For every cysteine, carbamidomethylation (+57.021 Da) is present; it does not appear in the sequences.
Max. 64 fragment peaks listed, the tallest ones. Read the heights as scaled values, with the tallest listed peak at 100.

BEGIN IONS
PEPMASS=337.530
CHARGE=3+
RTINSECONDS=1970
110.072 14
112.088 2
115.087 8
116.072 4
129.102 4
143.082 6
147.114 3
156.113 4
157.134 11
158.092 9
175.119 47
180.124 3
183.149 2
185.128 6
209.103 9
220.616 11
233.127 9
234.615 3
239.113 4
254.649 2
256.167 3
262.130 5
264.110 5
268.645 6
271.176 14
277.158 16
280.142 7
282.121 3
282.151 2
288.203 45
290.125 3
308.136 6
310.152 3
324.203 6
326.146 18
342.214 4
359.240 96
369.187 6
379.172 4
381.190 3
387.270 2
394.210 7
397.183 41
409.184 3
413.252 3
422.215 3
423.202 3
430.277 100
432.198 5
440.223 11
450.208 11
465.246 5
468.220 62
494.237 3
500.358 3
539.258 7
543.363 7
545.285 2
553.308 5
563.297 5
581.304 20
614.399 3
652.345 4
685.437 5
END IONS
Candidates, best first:
- STHAALAALR (firm, 99%)
PTMs: none
Molecular formula: C43H75N15O13
Calculated monoisotopic mass: 1009.5669 Da
Share of listed intensity explained: 83%
Cleavages seen: 7 of 9
Residues whose order the peaks leave open: S1-H3
Annotation: 175.12 [y1] | 288.20 [y2] | 359.24 [y3] | 180.12 [y3++] | 430.28 [y4] | 543.36 [y5] | 614.40 [y6] | 685.44 [y7] | 326.15 [b3] | 397.18 [b4] | 468.22 [b5] | 234.62 [b5++] | 581.30 [b6] | 652.35 [b7] | 158.09 [y1-NH3] | 271.18 [y2-NH3] | 342.21 [y3-NH3] | 413.25 [y4-NH3] | 308.14 [b3-H2O] | 379.17 [b4-H2O] | 450.21 [b5-H2O] | 563.30 [b6-H2O] | 282.15 [b6-H2O++] | 369.19 [a4] | 440.22 [a5] | 553.31 [a6] | 115.09 [int(AA-CO)] | 143.08 [int(AA)] | 157.13 [int(AL-CO)] | 185.13 [int(AL)] | 209.10 [int(HA)] | 239.11 [int(TH)] | 256.17 [int(AAL)] | 280.14 [int(HAA)] | 310.15 [int(THA)] | 381.19 [int(THAA)] | 110.07 [imm(H)] | 112.09 [imm(R-NH3)]

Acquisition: The sample was taken from Homo sapiens. These are HCD spectra.